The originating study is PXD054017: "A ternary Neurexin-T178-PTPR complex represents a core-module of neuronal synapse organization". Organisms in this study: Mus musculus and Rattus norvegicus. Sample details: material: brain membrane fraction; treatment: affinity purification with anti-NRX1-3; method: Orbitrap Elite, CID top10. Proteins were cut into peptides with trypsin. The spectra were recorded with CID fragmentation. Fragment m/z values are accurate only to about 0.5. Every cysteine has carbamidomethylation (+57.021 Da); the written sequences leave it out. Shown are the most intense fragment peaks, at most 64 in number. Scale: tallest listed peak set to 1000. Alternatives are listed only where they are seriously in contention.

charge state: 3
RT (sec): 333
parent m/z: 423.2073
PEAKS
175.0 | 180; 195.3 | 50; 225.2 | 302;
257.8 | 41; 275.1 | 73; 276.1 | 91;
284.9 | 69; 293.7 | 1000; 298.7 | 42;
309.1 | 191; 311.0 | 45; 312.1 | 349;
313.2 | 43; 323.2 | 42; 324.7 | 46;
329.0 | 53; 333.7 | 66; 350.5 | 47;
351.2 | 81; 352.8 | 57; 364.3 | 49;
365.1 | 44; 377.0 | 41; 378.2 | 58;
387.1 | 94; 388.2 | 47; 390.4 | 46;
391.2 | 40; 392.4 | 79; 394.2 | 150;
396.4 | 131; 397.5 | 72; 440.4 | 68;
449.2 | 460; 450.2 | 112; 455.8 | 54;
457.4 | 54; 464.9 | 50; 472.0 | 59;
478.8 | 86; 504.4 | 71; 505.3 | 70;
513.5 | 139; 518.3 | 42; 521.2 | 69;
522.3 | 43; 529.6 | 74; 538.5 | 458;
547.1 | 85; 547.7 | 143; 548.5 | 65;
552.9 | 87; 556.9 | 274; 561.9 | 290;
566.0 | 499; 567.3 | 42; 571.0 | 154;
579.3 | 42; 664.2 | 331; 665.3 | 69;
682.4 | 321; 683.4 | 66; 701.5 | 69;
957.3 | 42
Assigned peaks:
y1	175.0
y2	312.1
y3	449.2
y4++	293.7
y5	701.5
y5++	351.2
y9++	566.0
b2	225.2
b5	567.3
b6	682.4
b8++	478.8
b9++	547.7
y9-H2O++	556.9
b6-H2O	664.2
b9-H2O++	538.5
y3 isotope	450.2
b6-H2O isotope	665.3
b6 isotope	683.4
Candidate peptides:
1. HSQTIDHHHR (prob. 99%)
Modified residues: none; Precursor mass error: +2.7 ppm; Matched intensity: 59%; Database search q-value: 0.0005; Protein match: Regulating synaptic membrane exocytosis 2 (Rims2, D9HP81); Organism: Mus musculus; Observed mass: 1266.600 Da; Residues whose order the peaks leave open: Q3-I5